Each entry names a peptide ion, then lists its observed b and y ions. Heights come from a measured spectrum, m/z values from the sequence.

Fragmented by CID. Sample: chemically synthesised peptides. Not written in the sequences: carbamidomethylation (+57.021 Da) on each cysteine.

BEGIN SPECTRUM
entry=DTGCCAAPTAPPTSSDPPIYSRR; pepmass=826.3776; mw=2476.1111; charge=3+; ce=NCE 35
m/z | интенсивность % | отнесение
:--- | :--- | :---
434.134 | 2 | b4
444.756 | 13 | y7²⁺
589.302 | 1 | y10²⁺
594.165 | 3 | b5
665.202 | 6 | b6
688.352 | 1 | y12²⁺
694.399 | 1 | y5
736.239 | 19 | b7
736.878 | 38 | y13²⁺
772.397 | 8 | y14²⁺
791.452 | 2 | y6
871.447 | 100 | y16²⁺
888.505 | 10 | y7
906.966 | 25 | y17²⁺
934.339 | 1 | b9
942.484 | 14 | y18²⁺
1005.376 | 8 | b10
1022.499 | 14 | y19²⁺
1131.026 | 2 | y21²⁺
1589.621 | 2 | b16
END SPECTRUM

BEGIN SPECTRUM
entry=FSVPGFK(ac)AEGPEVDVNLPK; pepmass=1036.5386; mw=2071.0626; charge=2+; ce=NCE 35
m/z | интенсивность % | отнесение
:--- | :--- | :---
471.293 | 3 | y4
570.361 | 4 | y5
685.388 | 6 | y6
784.456 | 2 | y7
805.424 | 4 | b7
858.417 | 3 | b16²⁺
869.954 | 100 | y16²⁺
876.461 | 2 | b8
919.488 | 8 | y17²⁺
1005.504 | 5 | b9
1010.552 | 11 | y9
1062.526 | 2 | b10
1067.573 | 26 | y10
1196.616 | 13 | y11
1267.653 | 21 | y12
1387.689 | 3 | b13
1437.758 | 9 | y13
1502.716 | 2 | b14
1584.827 | 2 | y14
1601.785 | 1 | b15
1641.848 | 1 | y15
1738.901 | 3 | y16
1828.912 | 4 | b17
END SPECTRUM

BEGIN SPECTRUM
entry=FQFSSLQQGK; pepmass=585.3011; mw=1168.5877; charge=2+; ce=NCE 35
m/z | интенсивность % | отнесение
:--- | :--- | :---
204.134 | 2 | y2
276.134 | 53 | b2
332.193 | 6 | y3
423.203 | 14 | b3
447.738 | 2 | y8²⁺
460.251 | 9 | y4
510.235 | 4 | b4
573.336 | 8 | y5
597.267 | 1 | b5
660.367 | 16 | y6
710.351 | 4 | b6
747.400 | 47 | y7
838.409 | 5 | b7
894.468 | 100 | y8
966.468 | 6 | b8
1023.489 | 2 | b9
END SPECTRUM

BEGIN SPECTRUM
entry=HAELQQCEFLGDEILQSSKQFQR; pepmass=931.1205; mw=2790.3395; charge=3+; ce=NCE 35
m/z | интенсивность % | отнесение
:--- | :--- | :---
303.178 | 3 | y2
338.146 | 4 | b3
354.177 | 1 | b6²⁺
397.219 | 2 | y6²⁺
434.193 | 1 | b7²⁺
440.735 | 3 | y7²⁺
450.246 | 9 | y3
451.230 | 11 | b4
504.765 | 2 | y8²⁺
561.307 | 12 | y9²⁺
572.248 | 6 | b9²⁺
578.305 | 17 | y4
579.289 | 16 | b5
617.849 | 4 | y10²⁺
628.790 | 7 | b10²⁺
657.301 | 2 | b11²⁺
682.370 | 16 | y11²⁺
706.399 | 12 | y5
707.347 | 17 | b6
714.814 | 3 | b12²⁺
739.884 | 4 | y12²⁺
768.394 | 18 | y13²⁺
779.336 | 14 | b13²⁺
793.432 | 19 | y6
824.936 | 6 | y14²⁺
835.878 | 7 | b14²⁺
867.378 | 11 | b7
880.464 | 44 | y7
892.420 | 4 | b15²⁺
898.471 | 22 | y15²⁺
956.449 | 2 | b16²⁺
962.992 | 10 | y16²⁺
996.420 | 15 | b8
999.965 | 2 | b17²⁺
1008.522 | 34 | y8
1043.007 | 27 | y17²⁺
1107.036 | 26 | y18²⁺
1121.606 | 32 | y9
1143.489 | 21 | b9
1171.066 | 35 | y19²⁺
1227.608 | 62 | y20²⁺
1234.690 | 8 | y10
1245.092 | 4 | b21²⁺
1256.573 | 20 | b10
1292.129 | 100 | y21²⁺
1309.121 | 9 | b22²⁺
1313.594 | 4 | b11
1327.648 | 35 | y22²⁺
1363.733 | 11 | y11
1428.621 | 10 | b12
1478.760 | 2 | y12
1535.781 | 10 | y13
1557.664 | 9 | b13
1648.865 | 3 | y14
1670.748 | 6 | b14
1783.832 | 4 | b15
1795.934 | 1 | y15
1911.891 | 2 | b16
END SPECTRUM

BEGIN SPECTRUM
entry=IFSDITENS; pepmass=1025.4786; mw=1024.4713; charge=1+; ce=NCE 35
m/z | интенсивность % | отнесение
:--- | :--- | :---
450.183 | 5 | y4
463.219 | 13 | b4
563.267 | 4 | y5
576.303 | 21 | b5
677.350 | 12 | b6
678.294 | 4 | y6
765.326 | 11 | y7
806.393 | 100 | b7
912.395 | 6 | y8
920.436 | 61 | b8
END SPECTRUM

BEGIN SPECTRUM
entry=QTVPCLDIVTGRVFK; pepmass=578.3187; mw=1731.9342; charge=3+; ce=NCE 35
m/z | интенсивность % | отнесение
:--- | :--- | :---
230.114 | 1 | b2
294.181 | 5 | y2
403.748 | 2 | y7²⁺
460.290 | 12 | y8²⁺
517.803 | 2 | y9²⁺
549.351 | 1 | y4
606.372 | 3 | y5
654.361 | 3 | y11²⁺
702.887 | 100 | y12²⁺
707.420 | 6 | y6
752.421 | 15 | y13²⁺
793.922 | 3 | b14²⁺
802.945 | 3 | y14²⁺
806.488 | 4 | y7
END SPECTRUM

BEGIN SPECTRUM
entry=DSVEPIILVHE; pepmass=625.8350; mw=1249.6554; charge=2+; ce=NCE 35
m/z | интенсивность % | отнесение
:--- | :--- | :---
203.066 | 1 | b2
285.119 | 16 | y2
302.135 | 6 | b3
384.188 | 6 | y3
410.750 | 9 | y7²⁺
431.177 | 27 | b4
475.271 | 4 | y8²⁺
497.272 | 27 | y4
524.805 | 9 | y9²⁺
552.308 | 4 | b10²⁺
610.356 | 7 | y5
641.314 | 3 | b6
723.440 | 1 | y6
754.398 | 19 | b7
820.493 | 100 | y7
867.482 | 5 | b8
949.535 | 27 | y8
966.551 | 15 | b9
1048.604 | 3 | y9
END SPECTRUM

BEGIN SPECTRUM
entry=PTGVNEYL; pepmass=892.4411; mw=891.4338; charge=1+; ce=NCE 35
m/z | интенсивность % | отнесение
:--- | :--- | :---
256.129 | 1 | b3
295.165 | 4 | y2
355.198 | 16 | b4
424.208 | 16 | y3
469.241 | 21 | b5
538.251 | 7 | y4
598.283 | 59 | b6
637.319 | 2 | y5
694.341 | 4 | y6
761.346 | 100 | b7
795.388 | 8 | y7
END SPECTRUM